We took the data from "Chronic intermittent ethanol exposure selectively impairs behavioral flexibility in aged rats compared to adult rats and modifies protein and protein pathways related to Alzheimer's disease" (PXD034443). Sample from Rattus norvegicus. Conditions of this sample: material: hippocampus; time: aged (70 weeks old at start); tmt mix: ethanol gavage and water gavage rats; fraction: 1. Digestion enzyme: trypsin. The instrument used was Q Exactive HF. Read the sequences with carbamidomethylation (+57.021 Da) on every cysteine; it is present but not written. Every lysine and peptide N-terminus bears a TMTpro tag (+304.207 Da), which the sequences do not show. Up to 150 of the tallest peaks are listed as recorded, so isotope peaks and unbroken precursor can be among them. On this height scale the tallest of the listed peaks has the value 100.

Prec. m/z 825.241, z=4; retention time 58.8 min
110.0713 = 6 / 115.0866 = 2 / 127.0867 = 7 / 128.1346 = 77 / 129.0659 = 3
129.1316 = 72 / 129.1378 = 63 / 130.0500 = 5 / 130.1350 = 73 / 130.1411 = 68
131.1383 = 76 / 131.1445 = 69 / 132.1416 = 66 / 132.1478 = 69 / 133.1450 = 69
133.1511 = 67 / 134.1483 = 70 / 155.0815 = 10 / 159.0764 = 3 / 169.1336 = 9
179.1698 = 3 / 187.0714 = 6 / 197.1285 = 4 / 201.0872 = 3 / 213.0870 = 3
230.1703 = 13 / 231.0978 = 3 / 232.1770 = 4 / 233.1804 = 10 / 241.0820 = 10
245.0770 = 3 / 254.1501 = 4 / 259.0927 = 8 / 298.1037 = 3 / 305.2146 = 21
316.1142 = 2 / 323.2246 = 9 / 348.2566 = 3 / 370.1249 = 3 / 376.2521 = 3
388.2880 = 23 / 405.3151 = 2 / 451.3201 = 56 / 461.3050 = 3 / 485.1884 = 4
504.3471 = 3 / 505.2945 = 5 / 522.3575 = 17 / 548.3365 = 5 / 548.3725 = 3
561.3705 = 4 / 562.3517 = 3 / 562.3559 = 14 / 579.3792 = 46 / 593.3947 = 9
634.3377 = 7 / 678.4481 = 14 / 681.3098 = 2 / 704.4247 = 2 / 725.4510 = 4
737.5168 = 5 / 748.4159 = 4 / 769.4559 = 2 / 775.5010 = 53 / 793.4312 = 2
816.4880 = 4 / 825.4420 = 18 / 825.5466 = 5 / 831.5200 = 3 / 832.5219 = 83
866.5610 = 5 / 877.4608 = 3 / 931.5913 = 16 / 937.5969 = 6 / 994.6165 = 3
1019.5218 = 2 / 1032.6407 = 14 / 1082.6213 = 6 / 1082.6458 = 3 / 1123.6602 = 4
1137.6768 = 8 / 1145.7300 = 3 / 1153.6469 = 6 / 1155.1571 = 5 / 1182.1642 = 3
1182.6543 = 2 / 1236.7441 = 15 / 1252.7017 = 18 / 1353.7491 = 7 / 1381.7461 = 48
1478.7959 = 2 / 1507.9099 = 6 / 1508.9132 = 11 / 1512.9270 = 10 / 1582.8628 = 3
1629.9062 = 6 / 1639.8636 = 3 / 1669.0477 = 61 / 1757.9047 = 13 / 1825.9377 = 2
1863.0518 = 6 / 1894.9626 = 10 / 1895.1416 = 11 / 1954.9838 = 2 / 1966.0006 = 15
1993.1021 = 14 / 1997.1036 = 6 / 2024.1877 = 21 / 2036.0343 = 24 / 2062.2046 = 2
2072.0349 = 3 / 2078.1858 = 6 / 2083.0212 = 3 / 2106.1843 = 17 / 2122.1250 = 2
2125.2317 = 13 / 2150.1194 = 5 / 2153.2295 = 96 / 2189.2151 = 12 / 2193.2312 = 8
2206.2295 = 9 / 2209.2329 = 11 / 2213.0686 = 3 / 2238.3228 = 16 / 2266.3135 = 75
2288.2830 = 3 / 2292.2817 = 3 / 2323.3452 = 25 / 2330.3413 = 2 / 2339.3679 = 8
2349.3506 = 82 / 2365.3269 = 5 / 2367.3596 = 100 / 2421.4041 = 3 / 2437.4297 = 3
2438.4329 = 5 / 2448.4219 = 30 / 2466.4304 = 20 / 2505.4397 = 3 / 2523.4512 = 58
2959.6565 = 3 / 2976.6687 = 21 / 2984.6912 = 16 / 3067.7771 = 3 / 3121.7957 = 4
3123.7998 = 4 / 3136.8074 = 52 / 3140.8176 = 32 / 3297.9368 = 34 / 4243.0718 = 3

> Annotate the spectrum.
y1 at 451.3201, y2 at 579.3792, y3 at 678.4481, y4 at 775.5010, y5 at 832.5219, y6 at 931.5913, y7 at 1032.6407, y8 at 1145.7300, y12 at 1629.9062, y13 at 2062.2046, b1 at 737.5168, b2 at 866.5610, b3 at 937.5969, b4 at 994.6165, b5 at 1123.6602, b6 at 1236.7441, b7 at 1669.0477, b9 at 1895.1416, b10 at 2024.1877, b11 at 2153.2295, b12 at 2266.3135, b13 at 2367.3596, b14 at 2466.4304, b15 at 2523.4512, y2-H2O at 561.3705, y2-NH3 at 562.3517, b13-H2O at 2349.3506, b14-H2O at 2448.4219, b15-H2O at 2505.4397, a11 at 2125.2317, a12 at 2238.3228, a13 at 2339.3679, a14 at 2438.4329, precursor at 3297.9368, int GP-CO at 127.0867, int AG at 129.0659, int GP at 155.0815, int GE-CO at 159.0764, int PV-CO at 169.1336, int GE at 187.0714, int PV at 197.1285, int EA at 201.0872, int EE-CO at 231.0978, int EE-H2O at 241.0820, int VGP at 254.1501, int EE at 259.0927, int PEEE at 485.1884, cleaved tag at 305.2146, reporter at 128.1346, reporter at 129.1316, reporter at 129.1378, reporter at 130.1350, reporter at 130.1411, reporter at 131.1383, reporter at 131.1445, reporter at 132.1416, reporter at 132.1478, reporter at 133.1450, reporter at 133.1511, reporter at 134.1483

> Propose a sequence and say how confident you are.
KEAGELKPEEEITVGPVQK
How sure: near certain, 99%